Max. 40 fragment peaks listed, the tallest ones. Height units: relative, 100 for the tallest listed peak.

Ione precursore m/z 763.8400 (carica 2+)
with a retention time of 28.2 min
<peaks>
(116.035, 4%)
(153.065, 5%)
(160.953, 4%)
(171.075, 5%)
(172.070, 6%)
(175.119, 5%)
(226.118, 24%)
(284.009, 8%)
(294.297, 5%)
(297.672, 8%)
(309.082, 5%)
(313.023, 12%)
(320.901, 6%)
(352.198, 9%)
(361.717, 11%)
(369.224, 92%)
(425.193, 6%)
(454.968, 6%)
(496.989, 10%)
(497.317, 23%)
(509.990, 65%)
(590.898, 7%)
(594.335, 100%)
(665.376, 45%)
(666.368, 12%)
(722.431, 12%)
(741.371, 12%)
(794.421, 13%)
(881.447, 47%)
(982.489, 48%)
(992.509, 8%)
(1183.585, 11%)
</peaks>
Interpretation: GNGDGGSTSEAPQPPR - 90%
Calculated monoisotopic mass: 1525.6757 Da
Precursor error: -6.7 ppm
Matched intensity: 63%
Protein's organism: Homo sapiens
Order taken from the database: G1-N2, G3-D4, G5-S7, P12-Q13
Fragment assignments: b2+ at 172.070, y1+ at 175.119, internal PQ at 226.118, y3-NH3+ at 352.198, y3+ at 369.224, y5+ at 594.335, y6+ at 665.376, y7+ at 794.421, y8+ at 881.447, y9+ at 982.489, y12+ at 1183.585

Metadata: Source organism: Homo sapiens. Fragment ions were generated by HCD.